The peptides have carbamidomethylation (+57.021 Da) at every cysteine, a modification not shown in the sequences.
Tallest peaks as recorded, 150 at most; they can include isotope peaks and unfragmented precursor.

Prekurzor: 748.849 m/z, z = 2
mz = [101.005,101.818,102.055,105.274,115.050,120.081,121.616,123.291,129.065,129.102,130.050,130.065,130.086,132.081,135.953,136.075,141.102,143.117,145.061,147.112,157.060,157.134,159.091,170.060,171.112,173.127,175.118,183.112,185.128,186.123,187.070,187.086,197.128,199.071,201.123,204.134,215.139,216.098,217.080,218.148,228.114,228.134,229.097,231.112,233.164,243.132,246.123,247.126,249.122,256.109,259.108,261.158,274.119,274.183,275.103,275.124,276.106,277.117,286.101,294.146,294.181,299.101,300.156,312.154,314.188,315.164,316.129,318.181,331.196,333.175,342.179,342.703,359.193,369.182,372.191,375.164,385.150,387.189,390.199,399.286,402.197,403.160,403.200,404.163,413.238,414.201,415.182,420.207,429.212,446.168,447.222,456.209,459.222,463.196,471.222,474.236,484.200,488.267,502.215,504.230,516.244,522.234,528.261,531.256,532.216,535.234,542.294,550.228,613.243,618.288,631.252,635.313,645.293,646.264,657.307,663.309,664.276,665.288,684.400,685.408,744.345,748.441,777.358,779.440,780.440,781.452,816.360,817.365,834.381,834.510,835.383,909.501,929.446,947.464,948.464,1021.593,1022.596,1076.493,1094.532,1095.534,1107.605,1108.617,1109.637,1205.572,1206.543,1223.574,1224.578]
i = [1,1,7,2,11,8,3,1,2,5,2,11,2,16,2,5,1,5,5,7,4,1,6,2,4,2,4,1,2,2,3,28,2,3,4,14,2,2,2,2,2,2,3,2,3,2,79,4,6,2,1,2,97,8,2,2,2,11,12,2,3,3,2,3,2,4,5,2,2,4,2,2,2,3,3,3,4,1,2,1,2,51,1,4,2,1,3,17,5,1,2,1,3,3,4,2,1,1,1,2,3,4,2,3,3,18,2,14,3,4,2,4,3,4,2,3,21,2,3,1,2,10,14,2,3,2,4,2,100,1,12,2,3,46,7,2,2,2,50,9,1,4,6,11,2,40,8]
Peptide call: SWEFLGLEDSEGK - 99%
Mods: none; Monoisotopic mass: 1495.6831 Da; Explained intensity: 74%; Taxon: Marchantia polymorpha; Stretches of unproven order: S1-W2
Assignments:
- 102.055: immonium E
- 120.081: immonium F
- 129.102: y1-H2O
- 130.086: y1-NH3
- 143.117: internal LG-CO
- 147.112: y1
- 159.091: immonium W
- 171.112: internal LG
- 186.123: y2-H2O
- 187.070: internal EG
- 199.071: internal SE-H2O
- 204.134: y2
- 215.139: internal LE-CO
- 217.080: internal SE
- 233.164: internal FL-CO
- 243.132: internal LE
- 246.123: a2
- 247.126: a2 iso1
- 249.122: internal EF-CO
- 256.109: b2-H2O
- 259.108: internal EF-H2O
- 261.158: internal FL
- 274.119: b2
- 275.124: b2 iso1
- 277.117: internal EF
- 300.156: internal GLE
- 315.164: y3-H2O
- 316.129: internal WE
- 318.181: internal FLG
- 333.175: y3
- 372.191: internal EFL-H2O
- 375.164: a3
- 385.150: b3-H2O
- 390.199: internal EFL
- 402.197: y4-H2O
- 403.160: b3
- 403.200: y4-H2O iso1
- 404.163: b3 iso1
- 413.238: internal LGLE
- 415.182: internal GLED
- 420.207: y4
- 447.222: internal EFLG
- 463.196: internal WEF
- 474.236: y9++
- 522.234: a4
- 532.216: b4-H2O
- 535.234: y5
- 550.228: b4
- 635.313: a5
- 646.264: y6-H2O
- 663.309: b5
- 664.276: y6
- 777.358: y7
- 834.381: y8
- 835.383: y8 iso1
- 929.446: y9-H2O
- 947.464: y9
- 948.464: y9 iso1
- 1094.532: y10
- 1095.534: y10 iso1
- 1205.572: y11-H2O
- 1206.543: y11-NH3
- 1223.574: y11
- 1224.578: y11 iso1

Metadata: The sample material stems from Marchantia polymorpha. Recorded for this sample: run type: fraction series; material: thallus with rhizoids; pooled conditions: Tak-1, Tak-2, Mpfer-1, Mpmri-1; extract: strong cation exchange fractionation; fraction: SCX fraction 5. Digestion: trypsin. How were the spectra acquired? On Q Exactive Plus, using HCD.